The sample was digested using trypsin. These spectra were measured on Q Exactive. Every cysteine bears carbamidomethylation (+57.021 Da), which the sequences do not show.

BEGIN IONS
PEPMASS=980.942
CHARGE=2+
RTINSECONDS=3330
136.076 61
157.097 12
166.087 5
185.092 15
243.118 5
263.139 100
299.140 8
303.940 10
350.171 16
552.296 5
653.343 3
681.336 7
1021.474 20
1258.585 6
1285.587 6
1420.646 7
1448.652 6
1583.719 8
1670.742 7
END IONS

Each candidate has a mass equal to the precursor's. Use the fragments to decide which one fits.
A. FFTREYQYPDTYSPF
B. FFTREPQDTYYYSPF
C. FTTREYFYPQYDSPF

Answer: B
The b and y ion matches total 6 for A, 8 for B and 3 for C.

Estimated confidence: secure, 99%
Fragment annotation:
mz,ion
136.076,immonium Y
157.097,internal-SP-CO
166.087,y1
185.092,internal-SP
263.139,y2
350.171,y3
552.296,b4
653.343,a5
681.336,b5
1021.474,b8
1285.587,b10
1420.646,a11
1448.652,b11